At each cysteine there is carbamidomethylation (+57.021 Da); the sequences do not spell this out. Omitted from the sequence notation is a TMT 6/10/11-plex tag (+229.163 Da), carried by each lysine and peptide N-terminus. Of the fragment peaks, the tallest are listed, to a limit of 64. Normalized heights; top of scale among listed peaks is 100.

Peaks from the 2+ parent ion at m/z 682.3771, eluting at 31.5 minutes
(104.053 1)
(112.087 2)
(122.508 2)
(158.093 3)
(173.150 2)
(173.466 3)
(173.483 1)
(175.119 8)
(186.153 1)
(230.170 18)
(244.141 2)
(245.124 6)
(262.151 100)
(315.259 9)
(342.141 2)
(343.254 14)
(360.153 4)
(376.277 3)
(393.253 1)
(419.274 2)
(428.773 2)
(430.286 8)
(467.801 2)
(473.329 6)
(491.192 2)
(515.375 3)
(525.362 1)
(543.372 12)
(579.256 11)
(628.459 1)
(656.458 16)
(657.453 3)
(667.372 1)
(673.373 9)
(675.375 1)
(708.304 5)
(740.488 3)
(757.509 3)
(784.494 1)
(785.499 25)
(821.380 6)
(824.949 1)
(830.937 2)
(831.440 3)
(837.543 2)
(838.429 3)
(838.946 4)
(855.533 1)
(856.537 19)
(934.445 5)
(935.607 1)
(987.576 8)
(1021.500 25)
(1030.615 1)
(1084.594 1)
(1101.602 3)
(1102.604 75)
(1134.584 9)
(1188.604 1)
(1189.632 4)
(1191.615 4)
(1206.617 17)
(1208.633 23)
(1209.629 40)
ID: LSLLEAMDSR [almost certain, 99%]
Modified residues: only the fixed ones
Molecular formula: C55[13C]4H103N14[15N]O19S
Precursor error: +1.2 ppm
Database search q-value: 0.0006
Taxon: Chlamydomonas reinhardtii
Precursor neutral mass: 1362.740 Da
Residues whose order the peaks leave open: none
Peak identities: 175.119 = y1; 262.151 = y2; 579.256 = y5; 708.304 = y6; 821.380 = y7; 1021.500 = y9; 343.254 = b1; 430.286 = b2; 543.372 = b3; 656.458 = b4; 785.499 = b5; 856.537 = b6; 987.576 = b7; 1102.604 = b8; 1189.632 = b9; 158.093 = y1-NH3; 244.141 = y2-H2O; 245.124 = y2-NH3; 360.153 = y3-NH3; 491.192 = y4-NH3; 525.362 = b3-H2O; 1084.594 = b8-H2O; 315.259 = a1; 515.375 = a3; 628.459 = a4; 757.509 = a5; 673.373 = p-H2O²⁺; 104.053 = immonium M; 112.087 = immonium R-NH3; 230.170 = whole tag

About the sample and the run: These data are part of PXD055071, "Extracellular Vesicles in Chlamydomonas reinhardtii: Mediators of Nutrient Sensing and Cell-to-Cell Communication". Organism(s): Chlamydomonas reinhardtii. The sample: material: extracellular vesicles from culture medium. Cleavage enzyme: trypsin. MS2 spectra: HCD, acquired on Orbitrap Fusion.